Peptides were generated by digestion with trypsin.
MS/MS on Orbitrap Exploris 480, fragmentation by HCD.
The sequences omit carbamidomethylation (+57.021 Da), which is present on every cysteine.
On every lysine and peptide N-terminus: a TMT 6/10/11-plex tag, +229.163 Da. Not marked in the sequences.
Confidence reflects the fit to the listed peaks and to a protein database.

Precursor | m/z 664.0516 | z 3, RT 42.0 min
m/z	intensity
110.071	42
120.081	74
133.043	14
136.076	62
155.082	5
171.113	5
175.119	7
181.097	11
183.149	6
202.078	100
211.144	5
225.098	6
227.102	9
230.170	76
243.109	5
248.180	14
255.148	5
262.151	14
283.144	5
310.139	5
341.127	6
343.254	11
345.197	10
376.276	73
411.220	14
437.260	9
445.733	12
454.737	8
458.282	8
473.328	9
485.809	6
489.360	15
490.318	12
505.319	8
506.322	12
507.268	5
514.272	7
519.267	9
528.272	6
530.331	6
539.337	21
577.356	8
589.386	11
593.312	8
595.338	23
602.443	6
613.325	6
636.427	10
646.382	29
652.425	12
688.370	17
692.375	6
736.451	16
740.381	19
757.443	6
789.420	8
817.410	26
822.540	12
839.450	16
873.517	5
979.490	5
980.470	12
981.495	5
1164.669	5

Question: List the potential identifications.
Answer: DIHPESFLGIIYK, 0.99

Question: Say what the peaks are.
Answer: 110.071 -> imm H, 120.081 -> imm F, 136.076 -> imm Y, 230.170 -> tag ion, 345.197 -> b1, 376.276 -> y1, 411.220 -> b5 2+, 445.733 -> b6-H2O 2+, 454.737 -> b6 2+, 458.282 -> b2, 519.267 -> b7-H2O 2+, 528.272 -> b7 2+, 539.337 -> y2, 595.338 -> b3, 613.325 -> b9 2+, 652.425 -> y3

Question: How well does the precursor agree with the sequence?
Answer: Calculated m/z 664.0520 implies an error of -0.6 ppm.

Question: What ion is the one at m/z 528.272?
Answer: mz=528.272; ion=b7 2+; description=the first 7 residues (DIHPESF), charge 2+